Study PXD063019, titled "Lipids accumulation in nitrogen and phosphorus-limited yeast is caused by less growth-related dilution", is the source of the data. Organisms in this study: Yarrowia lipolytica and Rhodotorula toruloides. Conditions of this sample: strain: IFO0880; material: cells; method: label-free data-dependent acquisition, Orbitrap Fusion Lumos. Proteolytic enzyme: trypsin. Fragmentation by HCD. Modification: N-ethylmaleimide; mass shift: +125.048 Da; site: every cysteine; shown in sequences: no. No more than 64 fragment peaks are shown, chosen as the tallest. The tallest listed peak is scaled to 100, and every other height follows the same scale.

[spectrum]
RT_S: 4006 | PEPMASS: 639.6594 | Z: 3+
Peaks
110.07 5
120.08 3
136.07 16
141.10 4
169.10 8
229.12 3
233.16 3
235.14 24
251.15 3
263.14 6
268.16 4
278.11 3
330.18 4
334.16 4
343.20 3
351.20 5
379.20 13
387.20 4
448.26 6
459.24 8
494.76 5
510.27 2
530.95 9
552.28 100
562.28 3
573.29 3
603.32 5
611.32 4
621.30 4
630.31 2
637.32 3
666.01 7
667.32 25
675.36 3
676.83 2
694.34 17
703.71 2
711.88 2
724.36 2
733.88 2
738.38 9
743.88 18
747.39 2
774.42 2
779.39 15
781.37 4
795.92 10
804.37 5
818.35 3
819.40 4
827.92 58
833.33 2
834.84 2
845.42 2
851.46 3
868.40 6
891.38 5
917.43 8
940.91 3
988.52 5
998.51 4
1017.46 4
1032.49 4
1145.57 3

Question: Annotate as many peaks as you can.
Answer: 552.28 is y14^3 | 827.92 is y14^2 | 667.32 is y5 | 235.14 is a2 | 743.88 is y12^2 | 694.34 is y11^2 | 136.07 is immonium Y | 779.39 is y13^2 | 795.92 is y14-CH4SO^2 | 459.24 is y7^2 | 169.10 is int PA | 263.14 is b2 | 804.37 is y6 | 110.07 is immonium H | 603.32 is y5-CH4SO | 141.10 is int PA-CO | 1032.49 is y8 | 268.16 is int VPA | 334.16 is y5^2 | 819.40 is y14-NH3^2 | 251.15 is int LH | 1145.57 is y9 | 120.08 is immonium F | 637.32 is y10^2 | 229.12 is int ID | 573.29 is y9^2 | 747.39 is y13-CH4SO^2 | 510.27 is int PAVNQ | 711.88 is y12-CH4SO^2

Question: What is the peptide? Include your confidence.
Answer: YVPAVNQIDLHPFM[Oxidation]TR
ID confidence: 99%